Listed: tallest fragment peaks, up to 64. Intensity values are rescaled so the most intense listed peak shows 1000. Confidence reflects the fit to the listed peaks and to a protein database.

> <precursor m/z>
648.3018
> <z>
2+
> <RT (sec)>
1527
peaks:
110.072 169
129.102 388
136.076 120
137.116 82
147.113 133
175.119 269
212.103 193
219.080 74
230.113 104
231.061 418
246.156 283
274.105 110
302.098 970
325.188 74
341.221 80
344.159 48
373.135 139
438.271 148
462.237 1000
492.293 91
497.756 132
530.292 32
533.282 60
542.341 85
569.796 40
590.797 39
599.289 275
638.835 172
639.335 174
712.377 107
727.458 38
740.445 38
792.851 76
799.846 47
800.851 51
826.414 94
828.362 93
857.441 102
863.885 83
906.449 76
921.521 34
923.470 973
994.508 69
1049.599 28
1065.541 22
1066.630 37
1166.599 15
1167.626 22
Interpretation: DDAAPNLHSEAR 99%
PTMs: none; Calculated monoisotopic mass: 1294.5902 Da; Precursor mass error: -0.9 ppm; Intensity explained: 69%; Bonds covered: 10 of 11; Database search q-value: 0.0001; Protein: Protein cordon-bleu (Cobl, Q5NBX1); Species: Mus musculus; Observed mass: 1294.589 Da
Assignments: 110.072 H immonium; 175.119 y1; 212.103 PN internal; 231.061 b2; 246.156 y2; 274.105 a3; 302.098 b3; 325.188 PNL internal; 373.135 b4; 462.237 y4; 497.756 y9 2+; 533.282 y10 2+; 590.797 y11 2+; 599.289 y5; 712.377 y6; 826.414 y7; 906.449 y8-NH3; 923.470 y8; 994.508 y9; 1065.541 y10

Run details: The sample material stems from Mus musculus. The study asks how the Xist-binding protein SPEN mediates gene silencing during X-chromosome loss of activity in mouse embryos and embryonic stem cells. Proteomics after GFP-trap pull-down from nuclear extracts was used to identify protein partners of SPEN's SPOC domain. Experimental condition: material: nuclear extract; extract: GFP-trap immunoprecipitate. Digestion enzyme: trypsin. Tandem mass spectra were obtained on Q Exactive HF-X by means of HCD fragmentation.